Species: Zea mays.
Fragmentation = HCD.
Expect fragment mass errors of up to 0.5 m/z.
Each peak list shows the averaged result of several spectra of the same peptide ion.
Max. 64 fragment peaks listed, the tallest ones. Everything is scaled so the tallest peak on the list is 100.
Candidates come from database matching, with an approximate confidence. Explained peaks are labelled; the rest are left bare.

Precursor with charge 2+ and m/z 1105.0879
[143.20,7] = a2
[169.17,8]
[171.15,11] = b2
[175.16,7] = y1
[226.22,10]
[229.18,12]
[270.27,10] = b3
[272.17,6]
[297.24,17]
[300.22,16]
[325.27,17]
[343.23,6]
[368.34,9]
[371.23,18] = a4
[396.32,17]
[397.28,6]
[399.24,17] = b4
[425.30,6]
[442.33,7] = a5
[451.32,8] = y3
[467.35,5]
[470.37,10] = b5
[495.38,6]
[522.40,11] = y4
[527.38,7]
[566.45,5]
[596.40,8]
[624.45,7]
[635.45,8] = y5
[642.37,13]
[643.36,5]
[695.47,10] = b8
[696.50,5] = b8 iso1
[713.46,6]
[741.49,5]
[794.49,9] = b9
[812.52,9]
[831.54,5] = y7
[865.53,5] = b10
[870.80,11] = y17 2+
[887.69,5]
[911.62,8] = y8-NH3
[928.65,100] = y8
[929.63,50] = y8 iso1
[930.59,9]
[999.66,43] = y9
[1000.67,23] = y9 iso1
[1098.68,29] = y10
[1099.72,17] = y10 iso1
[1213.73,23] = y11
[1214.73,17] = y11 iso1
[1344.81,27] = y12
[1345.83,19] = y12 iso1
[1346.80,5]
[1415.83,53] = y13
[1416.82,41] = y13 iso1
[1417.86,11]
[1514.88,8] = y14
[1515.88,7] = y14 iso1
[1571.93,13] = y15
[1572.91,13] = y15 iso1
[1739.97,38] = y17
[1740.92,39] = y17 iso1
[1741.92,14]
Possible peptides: {"AVVEAPAGVAMDVAPPVIAFER": "99%"}
PTMs: none
Chemical formula: C100H161N25O29S